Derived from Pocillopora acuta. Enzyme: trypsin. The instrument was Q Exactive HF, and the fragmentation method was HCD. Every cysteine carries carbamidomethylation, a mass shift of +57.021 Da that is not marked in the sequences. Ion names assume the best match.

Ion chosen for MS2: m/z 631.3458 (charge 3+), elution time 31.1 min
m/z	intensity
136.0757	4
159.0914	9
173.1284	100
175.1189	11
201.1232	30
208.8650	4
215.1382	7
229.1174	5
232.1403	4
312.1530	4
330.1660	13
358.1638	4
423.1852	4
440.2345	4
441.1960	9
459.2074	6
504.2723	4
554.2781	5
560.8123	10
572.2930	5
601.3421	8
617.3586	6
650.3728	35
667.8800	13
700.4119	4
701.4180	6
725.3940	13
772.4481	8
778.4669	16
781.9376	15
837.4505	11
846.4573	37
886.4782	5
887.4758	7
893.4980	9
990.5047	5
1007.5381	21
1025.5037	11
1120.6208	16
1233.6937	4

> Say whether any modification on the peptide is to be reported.
No.

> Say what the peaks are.
y1 +R 175.1189, y3 +QH 440.2345, y5 +PI 650.3728, y6 +K 778.4669, y7 +D 893.4980, y8 +N 1007.5381, y8++ 504.2723, y9 +L 1120.6208, y9++ 560.8123, y10++ +L 617.3586, y11++ +T 667.8800, y12++ +D 725.3940, y13++ +L 781.9376, y14++ +E 846.4573, b2 +TV 201.1232, b3 +E 330.1660, y8-NH3 990.5047, y14-H2O++ 837.4505, y15-NH3++ 887.4758, b3-H2O 312.1530, a2 173.1284, int(TL) 215.1382, int(VE) 229.1174, int(ELDT) 459.2074

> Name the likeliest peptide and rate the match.
TVELDTLLNDKPIQHR
ID confidence: very strong, 99%

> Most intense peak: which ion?
The m/z 173.1284 peak is a2, meaning the first 2 residues (TV), charge 1+, minus CO.

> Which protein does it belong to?
Gelsolin-like domain-containing protein (pdam_00008586, A0A3M6U7U8, Pocillopora damicornis), residues 113 to 128; number of other genes with the same peptide: 1.

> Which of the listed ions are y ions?
y1, y3, y5, y6, y7, y8, y9, y10, y11, y12, y13 and y14.

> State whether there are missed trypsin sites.
Zero missed sites.